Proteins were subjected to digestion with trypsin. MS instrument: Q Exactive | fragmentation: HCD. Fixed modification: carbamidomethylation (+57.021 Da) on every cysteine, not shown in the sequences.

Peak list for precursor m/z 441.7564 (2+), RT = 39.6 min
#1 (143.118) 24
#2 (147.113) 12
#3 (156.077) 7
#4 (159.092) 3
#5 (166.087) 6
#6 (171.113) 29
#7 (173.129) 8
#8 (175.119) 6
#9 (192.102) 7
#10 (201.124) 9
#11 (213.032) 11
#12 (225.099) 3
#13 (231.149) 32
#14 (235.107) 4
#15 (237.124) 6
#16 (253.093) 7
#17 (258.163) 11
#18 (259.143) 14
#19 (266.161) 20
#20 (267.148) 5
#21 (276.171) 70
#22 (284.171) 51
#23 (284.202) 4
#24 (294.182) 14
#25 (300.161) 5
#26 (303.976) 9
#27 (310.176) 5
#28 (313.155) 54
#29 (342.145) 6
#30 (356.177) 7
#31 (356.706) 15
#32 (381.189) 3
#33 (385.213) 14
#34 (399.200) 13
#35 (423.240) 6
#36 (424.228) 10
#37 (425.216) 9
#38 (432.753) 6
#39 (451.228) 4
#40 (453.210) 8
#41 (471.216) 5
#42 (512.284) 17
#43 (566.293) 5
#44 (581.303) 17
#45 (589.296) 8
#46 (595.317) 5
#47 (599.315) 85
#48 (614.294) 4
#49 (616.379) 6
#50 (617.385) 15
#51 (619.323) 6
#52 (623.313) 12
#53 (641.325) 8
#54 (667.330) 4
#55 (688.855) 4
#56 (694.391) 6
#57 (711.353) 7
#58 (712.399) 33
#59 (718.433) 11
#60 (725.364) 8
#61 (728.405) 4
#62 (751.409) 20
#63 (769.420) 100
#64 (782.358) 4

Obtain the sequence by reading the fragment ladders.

Neutral mass 881.498 Da (precursor m/z 441.7564, 2+).

Start at 19.018 (water plus a proton) and follow the y series from the C-terminus:
y1 147.113: +128.095 = K
y2 284.171: +137.058 = H
y3 399.200: +115.029 = D
y4 512.284: +113.084 = L/I
y5 599.315: +87.031 = S
y6 712.399: +113.084 = L/I
y7 769.420: +57.021 = G
Remaining mass between the last y ion and MH+: 113.09 = L/I

Match: LGLSLDHK, calculated mass 881.497 Da. These steps cannot tell L from I.

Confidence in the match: 0.99
Matched peaks: 143.118: a2, 147.113: y1, 171.113: b2, 173.129: int LS-CO, 201.124: int LS, 225.099: int DH-CO, 253.093: int DH, 266.161: y2-H2O, 267.148: y2-NH3, 284.171: y2, 300.161: y5 2+, 356.706: y6 2+, 381.189: y3-H2O, 385.213: y7 2+, 399.200: y3, 432.753: parent-H2O 2+, 453.210: int SLDH, 512.284: y4, 581.303: y5-H2O, 599.315: y5, 694.391: y6-H2O, 712.399: y6, 751.409: y7-H2O, 769.420: y7